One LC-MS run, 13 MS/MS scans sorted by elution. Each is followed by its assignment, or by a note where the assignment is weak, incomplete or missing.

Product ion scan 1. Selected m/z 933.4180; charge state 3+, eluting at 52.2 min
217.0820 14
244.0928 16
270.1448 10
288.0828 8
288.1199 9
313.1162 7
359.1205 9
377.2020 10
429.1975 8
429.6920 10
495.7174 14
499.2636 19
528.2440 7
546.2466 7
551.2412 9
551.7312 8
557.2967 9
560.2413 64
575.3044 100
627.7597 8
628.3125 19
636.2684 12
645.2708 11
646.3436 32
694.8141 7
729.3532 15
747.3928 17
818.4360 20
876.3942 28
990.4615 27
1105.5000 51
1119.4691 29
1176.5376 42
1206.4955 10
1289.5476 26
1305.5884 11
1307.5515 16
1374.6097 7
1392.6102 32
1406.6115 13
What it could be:
1. RNLDETM(ox)NESTVSEAN(deam)GDATAPTTEK (prob. 0.98)
Matched intensity: 95%
Bond coverage: 18 of 25
Residues whose order the peaks leave open: R1-D4, G17-D18, P22-T23, T24-K26
Assigned peaks: 217.0820 internal ES, 244.0928 internal NE, 270.1448 internal TAP, 288.0828 internal N(deam)GD, 288.1199 internal SEA, 359.1205 internal AN(deam)GD, 377.2020 y3, 429.1975 internal PTTE, 429.6920 b7-H2O^2, 495.7174 b8^2, 499.2636 b4, 551.2412 b9-H2O^2, 551.7312 b9-NH3^2, 557.2967 y5-H2O, 560.2413 b9^2, 575.3044 y5, 628.3125 b5, 645.2708 b11-H2O^2, 646.3436 y6, 694.8141 b12-H2O^2, 729.3532 b6, 747.3928 y7, 818.4360 y8, 876.3942 b7, 990.4615 y10, 1105.5000 y11, 1119.4691 b9, 1176.5376 y12, 1206.4955 b10, 1289.5476 b11-H2O, 1305.5884 y13, 1307.5515 b11, 1374.6097 y14-H2O, 1392.6102 y14, 1406.6115 b12

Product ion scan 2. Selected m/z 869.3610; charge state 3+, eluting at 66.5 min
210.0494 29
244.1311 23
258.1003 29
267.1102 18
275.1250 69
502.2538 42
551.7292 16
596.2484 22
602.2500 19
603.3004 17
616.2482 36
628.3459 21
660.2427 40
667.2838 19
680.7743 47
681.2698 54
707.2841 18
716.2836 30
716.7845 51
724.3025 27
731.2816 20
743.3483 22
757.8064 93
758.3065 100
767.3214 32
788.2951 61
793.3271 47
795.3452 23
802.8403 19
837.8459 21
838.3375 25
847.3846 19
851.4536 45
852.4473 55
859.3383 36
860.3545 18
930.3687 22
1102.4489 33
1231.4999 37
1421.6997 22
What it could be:
1. HHPELEDDEEEATAAAAGAGGNM(ox)EH at M+2 (prob. 0.90)
Matched intensity: 70%
Bond coverage: 11 of 24
Residues whose order the peaks leave open: P3-E6, D7-E9, T13-A15, G20-H25
Assigned peaks: 244.1311 internal ATA, 267.1102 y2-H2O, 275.1250 b2, 551.7292 b9^2, 616.2482 b10^2, 660.2427 y6, 667.2838 y7-CH4SO, 680.7743 b11^2, 681.2698 b11^2+i, 707.2841 b12-H2O^2, 716.2836 b12^2, 716.7845 b12^2+i, 724.3025 y8-CH4SO, 731.2816 y7, 743.3483 b6, 757.8064 b13-H2O^2, 758.3065 b13-H2O^2+i, 788.2951 y8, 793.3271 b14-H2O^2, 795.3452 y9-CH4SO, 837.8459 b15^2, 859.3383 y9, 930.3687 y10, 1102.4489 b9, 1231.4999 b10

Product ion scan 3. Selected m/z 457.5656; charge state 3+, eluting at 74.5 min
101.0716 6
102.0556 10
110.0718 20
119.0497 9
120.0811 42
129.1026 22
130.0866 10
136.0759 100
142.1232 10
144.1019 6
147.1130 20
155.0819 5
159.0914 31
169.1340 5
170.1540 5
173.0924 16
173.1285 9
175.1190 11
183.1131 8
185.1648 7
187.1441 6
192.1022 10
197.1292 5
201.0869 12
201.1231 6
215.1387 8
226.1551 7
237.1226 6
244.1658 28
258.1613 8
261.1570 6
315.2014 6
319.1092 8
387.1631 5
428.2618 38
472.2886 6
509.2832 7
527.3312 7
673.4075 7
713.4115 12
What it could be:
1. YTDYHLYVAPK at M+1 (prob. 0.60)
Assigned peaks: 110.0718 immonium H, 129.1026 y1-H2O, 130.0866 y1-NH3, 136.0759 immonium Y, 147.1130 y1, 226.1551 y2-H2O, 237.1226 a2, 244.1658 y2, 315.2014 y3

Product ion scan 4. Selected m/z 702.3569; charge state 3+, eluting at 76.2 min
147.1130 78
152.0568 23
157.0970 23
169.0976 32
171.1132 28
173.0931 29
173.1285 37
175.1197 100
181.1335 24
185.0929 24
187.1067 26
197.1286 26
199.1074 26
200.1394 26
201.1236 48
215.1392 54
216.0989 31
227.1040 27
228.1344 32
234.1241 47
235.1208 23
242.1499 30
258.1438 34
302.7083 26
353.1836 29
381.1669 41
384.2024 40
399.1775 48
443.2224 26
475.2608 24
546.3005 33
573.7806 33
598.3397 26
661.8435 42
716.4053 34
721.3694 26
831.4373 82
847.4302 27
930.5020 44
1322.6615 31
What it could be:
1. NFHFVHPSAHVDAVAAGTAR at M+1 (prob. 0.90)
Matched intensity: 41%
Bond coverage: 8 of 19
Residues whose order the peaks leave open: N1-H3, F4-H6, P7-H10, A13-V14, A16-A19
Assigned peaks: 175.1197 y1, 234.1241 a2, 242.1499 internal AVA, 381.1669 b3-H2O, 384.2024 internal HFV, 399.1775 b3, 475.2608 y5, 546.3005 y6, 661.8435 y14^2, 716.4053 y8, 721.3694 y15-H2O^2, 831.4373 y9, 930.5020 y10

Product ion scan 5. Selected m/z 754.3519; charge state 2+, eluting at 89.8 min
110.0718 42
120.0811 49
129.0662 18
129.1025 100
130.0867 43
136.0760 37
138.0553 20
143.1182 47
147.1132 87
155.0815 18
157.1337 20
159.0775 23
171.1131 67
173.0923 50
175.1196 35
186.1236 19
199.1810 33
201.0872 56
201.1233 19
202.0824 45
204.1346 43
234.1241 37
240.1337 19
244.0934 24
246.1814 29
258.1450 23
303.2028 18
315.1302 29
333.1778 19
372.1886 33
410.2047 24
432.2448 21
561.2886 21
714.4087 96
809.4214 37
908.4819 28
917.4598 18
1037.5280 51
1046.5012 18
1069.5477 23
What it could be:
1. AENFEEQVEEVGK (prob. 0.99)
Matched intensity: 40%
Bond coverage: 9 of 12
Residues whose order the peaks leave open: A1-E2, E6-V8
Assigned peaks: 120.0811 immonium F, 129.1025 y1-H2O, 130.0867 y1-NH3, 147.1132 y1, 173.0923 a2, 186.1236 y2-H2O, 201.0872 b2, 204.1346 y2, 303.2028 y3, 315.1302 b3, 432.2448 y4, 561.2886 y5, 917.4598 y8, 1046.5012 y9

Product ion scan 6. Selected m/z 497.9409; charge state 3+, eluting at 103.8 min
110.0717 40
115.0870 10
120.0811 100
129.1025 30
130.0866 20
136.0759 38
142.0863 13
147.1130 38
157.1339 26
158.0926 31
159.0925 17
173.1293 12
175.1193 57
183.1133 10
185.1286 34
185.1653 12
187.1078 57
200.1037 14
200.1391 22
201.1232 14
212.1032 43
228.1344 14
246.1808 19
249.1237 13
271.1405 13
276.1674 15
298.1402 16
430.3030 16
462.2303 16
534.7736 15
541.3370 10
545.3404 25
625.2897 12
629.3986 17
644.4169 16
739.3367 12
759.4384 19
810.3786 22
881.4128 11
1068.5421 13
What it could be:
1. FEK(cm)LDATAQALVK (prob. 0.35)
Assigned peaks: 120.0811 immonium F, 129.1025 y1-H2O, 130.0866 y1-NH3, 147.1130 y1, 246.1808 y2, 249.1237 a2, 271.1405 internal AQA, 430.3030 y4, 541.3370 y5-NH3, 629.3986 y6

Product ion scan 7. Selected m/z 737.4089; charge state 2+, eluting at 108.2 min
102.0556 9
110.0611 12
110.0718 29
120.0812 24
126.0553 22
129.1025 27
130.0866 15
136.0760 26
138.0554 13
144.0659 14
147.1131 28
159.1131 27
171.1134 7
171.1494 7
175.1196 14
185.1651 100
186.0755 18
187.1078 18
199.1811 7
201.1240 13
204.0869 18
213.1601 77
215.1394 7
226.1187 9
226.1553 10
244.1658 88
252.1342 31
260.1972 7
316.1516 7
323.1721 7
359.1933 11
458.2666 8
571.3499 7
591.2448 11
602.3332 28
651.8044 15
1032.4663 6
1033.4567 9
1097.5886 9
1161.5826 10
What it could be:
1. IVVSEM(ox)NLIVDPK at M+1 (prob. 0.99)
Matched intensity: 56%
Bond coverage: 7 of 12
Residues whose order the peaks leave open: I1-V2, S4-L8
Assigned peaks: 102.0556 immonium E, 129.1025 y1-H2O, 130.0866 y1-NH3, 147.1131 y1, 159.1131 internal VS-CO, 185.1651 a2, 187.1078 internal VS, 213.1601 b2, 226.1553 y2-H2O, 244.1658 y2, 316.1516 internal VSE, 359.1933 y3, 458.2666 y4, 571.3499 y5, 1097.5886 b10-NH3, 1161.5826 y10

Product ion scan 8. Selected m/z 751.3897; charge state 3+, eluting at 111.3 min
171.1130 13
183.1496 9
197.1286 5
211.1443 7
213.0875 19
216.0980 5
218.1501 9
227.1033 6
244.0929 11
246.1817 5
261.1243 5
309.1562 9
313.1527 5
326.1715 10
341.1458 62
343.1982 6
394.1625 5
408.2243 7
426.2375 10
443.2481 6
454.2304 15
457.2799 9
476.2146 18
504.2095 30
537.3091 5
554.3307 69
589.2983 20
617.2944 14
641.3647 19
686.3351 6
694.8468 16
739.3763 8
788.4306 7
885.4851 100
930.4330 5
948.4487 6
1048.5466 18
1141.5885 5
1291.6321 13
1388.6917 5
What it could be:
1. AVAPESVQSQLTADGHLTIDAK at M+1 (prob. 0.30)
2. AVAPESVQSQ(deam)LTADGHLTIDAK (prob. 0.15)
3. AVAPESVQ(deam)SQLTADGHLTIDAK (prob. 0.10)
Deamidation and a 13C precursor both add about 1 Da.
Assigned peaks, taking the likeliest candidate: 171.1130 b2, 218.1501 y2, 1141.5885 y11

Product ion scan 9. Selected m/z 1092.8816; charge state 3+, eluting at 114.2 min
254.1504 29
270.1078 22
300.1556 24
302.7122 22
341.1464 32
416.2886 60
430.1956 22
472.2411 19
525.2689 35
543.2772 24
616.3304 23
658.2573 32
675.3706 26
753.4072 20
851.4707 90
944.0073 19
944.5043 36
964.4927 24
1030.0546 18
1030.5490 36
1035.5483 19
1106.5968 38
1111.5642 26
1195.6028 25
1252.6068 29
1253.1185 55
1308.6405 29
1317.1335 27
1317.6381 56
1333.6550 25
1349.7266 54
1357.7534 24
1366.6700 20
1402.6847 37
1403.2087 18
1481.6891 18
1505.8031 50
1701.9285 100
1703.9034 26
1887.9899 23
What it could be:
1. ALEGTAVEN(deam)SEDTAGQPVGVGSVAAGGRYDGLVK at M+1 (prob. 0.45)
2. ALEGTAVENSEDTAGQPVGVGSVAAGGRYDGLVK at M+2 (prob. 0.40)
Deamidation and a 13C precursor both add about 1 Da.
Assigned peaks, taking the likeliest candidate: 254.1504 internal PVG, 300.1556 internal LEG, 416.2886 y4, 472.2411 b5, 525.2689 b6-H2O, 543.2772 b6, 675.3706 y14^2, 753.4072 y16^2, 851.4707 y18^2, 944.0073 y20^2, 944.5043 y20^2+i, 1030.0546 y22^2, 1030.5490 y22^2+i, 1035.5483 y10, 1106.5968 y11, 1195.6028 y25^2, 1253.1185 y26^2, 1308.6405 y27-H2O^2, 1317.6381 y27^2, 1349.7266 y14, 1402.6847 y29^2, 1505.8031 y16, 1701.9285 y18

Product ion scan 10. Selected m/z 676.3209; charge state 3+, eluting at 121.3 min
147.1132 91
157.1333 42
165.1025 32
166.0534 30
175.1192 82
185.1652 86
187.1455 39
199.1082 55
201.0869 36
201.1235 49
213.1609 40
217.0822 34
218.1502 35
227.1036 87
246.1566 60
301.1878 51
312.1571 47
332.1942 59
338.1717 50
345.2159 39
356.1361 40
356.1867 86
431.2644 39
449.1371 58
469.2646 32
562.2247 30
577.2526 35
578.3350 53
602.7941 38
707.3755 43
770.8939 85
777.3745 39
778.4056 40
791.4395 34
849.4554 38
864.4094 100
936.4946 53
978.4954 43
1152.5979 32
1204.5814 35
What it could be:
1. ESIASGNYPEEAAEFVNAK at M+1 (prob. 0.99)
Matched intensity: 32%
Bond coverage: 11 of 18
Residues whose order the peaks leave open: E1-S2, I3-Y8, P9-E10
Assigned peaks: 147.1132 y1, 201.1235 y2-NH3, 217.0822 b2, 218.1502 y2, 312.1571 b3-H2O, 332.1942 y3, 431.2644 y4, 578.3350 y5, 602.7941 y11^2, 707.3755 y6, 778.4056 y7, 849.4554 y8, 978.4954 y9, 1204.5814 y11

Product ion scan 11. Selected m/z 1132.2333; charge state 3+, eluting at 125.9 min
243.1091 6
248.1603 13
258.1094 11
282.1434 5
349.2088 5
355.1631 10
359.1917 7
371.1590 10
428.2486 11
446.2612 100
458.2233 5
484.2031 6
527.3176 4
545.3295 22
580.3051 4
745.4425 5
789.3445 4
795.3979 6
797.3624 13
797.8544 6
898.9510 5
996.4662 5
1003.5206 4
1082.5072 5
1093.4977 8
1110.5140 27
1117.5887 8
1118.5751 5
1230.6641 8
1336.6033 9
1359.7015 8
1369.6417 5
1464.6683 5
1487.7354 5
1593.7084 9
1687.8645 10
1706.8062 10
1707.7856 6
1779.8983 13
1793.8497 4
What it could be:
1. VTELHNTSNNPEQEISLQELNEETVVPTTK at M+1 (prob. 0.99)
Matched intensity: 83%
Bond coverage: 19 of 29
Residues whose order the peaks leave open: V1-H5, N6-T7, S8-N9, P11-E12, T24-V25, T29-K30
Assigned peaks: 248.1603 y2, 258.1094 internal EQ, 349.2088 y3, 355.1631 internal PEQ, 428.2486 y4-H2O, 446.2612 y4, 458.2233 internal QEIS, 484.2031 internal PEQE, 527.3176 y5-H2O, 545.3295 y5, 580.3051 b5, 745.4425 y7, 795.3979 b7, 797.3624 b14^2, 996.4662 b9, 1003.5206 y9, 1082.5072 b19^2, 1093.4977 b10-NH3, 1110.5140 b10, 1117.5887 y10, 1230.6641 y11, 1336.6033 b12, 1359.7015 y12, 1464.6683 b13, 1487.7354 y13, 1593.7084 b14, 1687.8645 y15, 1706.8062 b15, 1793.8497 b16

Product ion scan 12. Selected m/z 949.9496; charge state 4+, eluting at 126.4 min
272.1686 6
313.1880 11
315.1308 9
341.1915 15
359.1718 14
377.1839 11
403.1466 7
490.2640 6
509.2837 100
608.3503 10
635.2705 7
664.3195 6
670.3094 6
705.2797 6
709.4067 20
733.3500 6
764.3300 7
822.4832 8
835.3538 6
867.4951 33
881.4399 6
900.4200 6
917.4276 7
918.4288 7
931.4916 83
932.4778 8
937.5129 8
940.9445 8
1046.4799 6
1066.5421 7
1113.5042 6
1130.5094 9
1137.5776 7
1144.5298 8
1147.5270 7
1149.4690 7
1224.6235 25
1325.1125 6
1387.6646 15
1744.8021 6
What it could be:
1. FTQLNENAQTPTYGSEEAAGADLYSAEDITVPAHGK at M+1 (prob. 0.90)
Matched intensity: 61%
Bond coverage: 17 of 35
Residues whose order the peaks leave open: F1-Q3, N5-E6, N7-A8, P11-Y13, G14-L23, P32-A33, H34-K36
Assigned peaks: 315.1308 internal ENA, 341.1915 y3, 359.1718 b3-H2O, 377.1839 b3, 403.1466 internal GSEE, 490.2640 b4, 509.2837 y5, 608.3503 y6, 709.4067 y7, 733.3500 b6, 822.4832 y8, 900.4200 b8-H2O, 917.4276 y27^3, 918.4288 b8, 937.5129 y9, 1046.4799 b9, 1066.5421 y10, 1130.5094 b10-NH3, 1137.5776 y11, 1144.5298 y23^2, 1147.5270 b10, 1224.6235 y12, 1325.1125 y26^2, 1387.6646 y13

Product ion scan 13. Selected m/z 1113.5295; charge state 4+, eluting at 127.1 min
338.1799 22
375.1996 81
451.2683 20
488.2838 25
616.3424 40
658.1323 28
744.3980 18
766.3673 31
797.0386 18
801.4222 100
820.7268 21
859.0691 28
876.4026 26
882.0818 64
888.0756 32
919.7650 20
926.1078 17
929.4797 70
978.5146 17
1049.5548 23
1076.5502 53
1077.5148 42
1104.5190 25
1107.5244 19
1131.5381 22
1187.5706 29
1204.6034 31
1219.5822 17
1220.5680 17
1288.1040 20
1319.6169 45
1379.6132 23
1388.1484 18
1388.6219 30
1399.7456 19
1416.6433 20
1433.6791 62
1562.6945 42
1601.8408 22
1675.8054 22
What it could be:
1. HSLLEADIVAHQDR(cit)VGEM(ox)NEQADSLLENDQFQGQQIAER (prob. 0.25)
2. HSLLEADIVAHQDRVGEM(ox)N(deam)EQADSLLENDQFQGQQIAER (prob. 0.25)
3. HSLLEADIVAHQDRVGEM(ox)NEQADSLLENDQFQGQQIAER at M+1 (prob. 0.20)
4. HSLLEADIVAHQ(deam)DRVGEM(ox)NEQADSLLENDQFQGQQIAER (prob. 0.10)
Assigned peaks, taking the likeliest candidate: 338.1799 b3, 375.1996 y3, 451.2683 b4, 488.2838 y4, 616.3424 y5, 744.3980 y6, 766.3673 b7, 801.4222 y7, 926.1078 b25^3, 929.4797 y8, 978.5146 b9, 1049.5548 b10, 1076.5502 y9, 1131.5381 b20^2, 1187.5706 y10-NH3, 1204.6034 y10, 1319.6169 y11, 1379.6132 b25-H2O^2, 1388.6219 b25^2, 1416.6433 y12-NH3, 1433.6791 y12, 1562.6945 y13, 1675.8054 y14

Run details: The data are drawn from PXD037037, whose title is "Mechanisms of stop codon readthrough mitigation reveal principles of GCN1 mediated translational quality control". The study covers Caenorhabditis elegans and Homo sapiens. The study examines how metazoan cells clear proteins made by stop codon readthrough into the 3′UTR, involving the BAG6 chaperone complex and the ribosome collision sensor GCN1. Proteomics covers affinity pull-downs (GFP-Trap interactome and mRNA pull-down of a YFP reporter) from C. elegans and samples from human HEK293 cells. Protease: trypsin. Acquisition: HCD on Q Exactive HF.